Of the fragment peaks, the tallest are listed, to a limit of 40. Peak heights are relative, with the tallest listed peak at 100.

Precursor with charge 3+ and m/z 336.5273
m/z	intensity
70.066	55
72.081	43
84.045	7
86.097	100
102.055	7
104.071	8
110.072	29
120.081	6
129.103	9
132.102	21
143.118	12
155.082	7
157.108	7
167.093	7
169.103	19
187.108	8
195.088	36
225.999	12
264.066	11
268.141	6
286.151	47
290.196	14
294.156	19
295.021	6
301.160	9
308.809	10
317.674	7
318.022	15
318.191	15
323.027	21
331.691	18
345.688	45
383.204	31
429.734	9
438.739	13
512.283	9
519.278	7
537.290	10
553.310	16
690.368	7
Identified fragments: 86.10 Imm-L/I, 70.07 Imm-P, 286.15 b2, 345.69 b6++, 72.08 Imm-V, 195.09 int GH, 383.20 b3, 110.07 Imm-H, 132.10 y1, 294.16 int GHV, 553.31 b5, 438.74 b8++, 512.28 y5, 429.73 b8-H2O++, 187.11 int VS, 690.37 b6, 167.09 int GH-CO, 84.05 Imm-E-H2O, 102.06 Imm-E, 268.14 b2-H2O
Candidate: REPLGHVSL, confident, 99%
Formula: C44H74N14O13; Precursor mass error: +4.1 ppm; Matched intensity: 70%; Backbone bonds with an ion: 6 of 8; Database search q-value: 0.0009; Order not fixed by the main ion series: R1-E2, V7-S8

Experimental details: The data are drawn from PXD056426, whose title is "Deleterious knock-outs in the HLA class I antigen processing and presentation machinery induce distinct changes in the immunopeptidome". Organism of origin: Homo sapiens. Conditions of this sample: strain: HAP1; material: cultured cells; extract: HLA class I immunopeptides (W6/32 immunoprecipitation). Enzyme: none (no digestion step). MS2 spectra: HCD, acquired on Q Exactive HF.